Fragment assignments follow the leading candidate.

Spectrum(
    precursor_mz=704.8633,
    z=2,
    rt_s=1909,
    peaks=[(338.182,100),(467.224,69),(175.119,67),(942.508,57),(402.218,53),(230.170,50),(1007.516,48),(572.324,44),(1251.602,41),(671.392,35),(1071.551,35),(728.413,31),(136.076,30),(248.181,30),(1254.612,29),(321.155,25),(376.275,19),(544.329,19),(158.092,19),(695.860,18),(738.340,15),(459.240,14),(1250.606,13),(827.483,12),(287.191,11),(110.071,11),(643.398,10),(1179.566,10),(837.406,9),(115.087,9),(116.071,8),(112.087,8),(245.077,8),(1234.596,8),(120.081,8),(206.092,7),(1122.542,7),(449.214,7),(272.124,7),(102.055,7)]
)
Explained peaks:
immonium E: 102.055
immonium R-NH3: 112.087
immonium Y: 136.076
y1-NH3+: 158.092
y1+: 175.119
intact tag: 230.170
int. DE: 245.077
int. GVD: 272.124
b1+: 287.191
y2-NH3+: 321.155
y2+: 338.182
b2+: 402.218
y3-H2O+: 449.214
b3+: 459.240
y3+: 467.224
a4+: 544.329
b4+: 572.324
a5+: 643.398
b5+: 671.392
prec-H2O++: 695.860
b6+: 728.413
y6+: 738.340
b7+: 827.483
y7+: 837.406
b8+: 942.508
y9+: 1007.516
b9+: 1071.551
y10+: 1122.542
Peptide: [TMT6plex]-GDGLVGVDEYR
Assignment confidence: confident, 99%
PTMs: a TMT 6/10/11-plex tag on the N-terminus
Intensity explained: 81%
Cleavages seen: 10 of 10
Neutral mass: 1407.712 Da
Specificity: one end was not made by the enzyme
Order not fixed by the main ion series: none

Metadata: Species of origin: Eriocheir sinensis. Experimental condition: material: androgenic gland. Protease for the digest: trypsin. Spectra from Q Exactive HF, fragmentation method HCD.